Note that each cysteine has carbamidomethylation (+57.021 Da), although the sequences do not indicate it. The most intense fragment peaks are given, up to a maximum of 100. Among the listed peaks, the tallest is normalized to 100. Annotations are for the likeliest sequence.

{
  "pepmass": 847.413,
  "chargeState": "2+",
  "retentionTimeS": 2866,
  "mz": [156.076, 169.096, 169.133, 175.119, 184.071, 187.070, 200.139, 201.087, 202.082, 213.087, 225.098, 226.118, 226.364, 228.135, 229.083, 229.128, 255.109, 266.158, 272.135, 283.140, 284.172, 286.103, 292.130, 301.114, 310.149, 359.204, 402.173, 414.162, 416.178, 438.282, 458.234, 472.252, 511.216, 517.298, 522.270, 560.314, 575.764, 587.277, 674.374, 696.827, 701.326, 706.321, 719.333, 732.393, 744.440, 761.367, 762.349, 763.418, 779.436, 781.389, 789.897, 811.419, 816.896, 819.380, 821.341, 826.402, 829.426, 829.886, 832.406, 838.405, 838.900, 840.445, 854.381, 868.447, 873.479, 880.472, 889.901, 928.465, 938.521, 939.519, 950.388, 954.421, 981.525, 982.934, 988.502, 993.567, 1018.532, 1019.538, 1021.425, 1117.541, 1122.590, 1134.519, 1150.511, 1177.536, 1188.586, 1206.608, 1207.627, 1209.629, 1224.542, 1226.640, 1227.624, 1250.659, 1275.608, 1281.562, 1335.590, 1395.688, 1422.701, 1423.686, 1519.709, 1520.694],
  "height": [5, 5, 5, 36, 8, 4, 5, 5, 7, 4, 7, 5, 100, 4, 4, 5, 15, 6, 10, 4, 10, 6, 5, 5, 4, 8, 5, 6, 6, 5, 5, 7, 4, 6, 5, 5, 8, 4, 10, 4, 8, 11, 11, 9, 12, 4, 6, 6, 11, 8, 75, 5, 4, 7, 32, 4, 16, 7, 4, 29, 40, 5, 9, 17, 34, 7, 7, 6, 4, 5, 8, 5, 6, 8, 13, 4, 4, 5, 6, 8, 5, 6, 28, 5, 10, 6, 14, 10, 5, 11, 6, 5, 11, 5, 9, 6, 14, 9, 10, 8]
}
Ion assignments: y1 = 175.119 | internal SN-18 = 184.071 | internal NI-28 = 200.139 | internal AE = 201.087 | internal SN = 202.082 | internal NI = 228.135 | y2-17 = 229.128 | b2-17 = 255.109 | b2 = 272.135 | b3-17 = 402.173 | b9^2 = 511.216 | y5 = 560.314 | b6 = 706.321 | y7 = 744.440 | y14-17^2 = 781.389 | y14^2 = 789.897 | b7 = 821.341 | p-18^2 = 838.405 | p-17^2 = 838.900 | y8 = 873.479 | b8 = 950.388 | y9 = 988.502 | b9 = 1021.425 | y10 = 1117.541 | b10 = 1134.519 | y11 = 1188.586 | y12 = 1275.608 | b12 = 1335.590 | y13 = 1422.701 | b14 = 1519.709
Best match: DRFSAEDEALSNIAR, 99%
Modified residues: none
Elemental formula: C70H112N22O27
Bond coverage: 12 of 14
Organism: Homo sapiens
Neutral mass: 1692.811 Da
Order not fixed by the main ion series: S11-N12, I13-A14

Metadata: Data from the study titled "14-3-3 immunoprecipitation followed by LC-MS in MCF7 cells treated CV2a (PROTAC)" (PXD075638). Source species: Homo sapiens. Sample details: strain: MCF7; material: cells; extract: pan-14-3-3 immunoprecipitation. The proteins were cleaved with trypsin. MS instrument: Orbitrap Exploris 480 | fragmentation: HCD.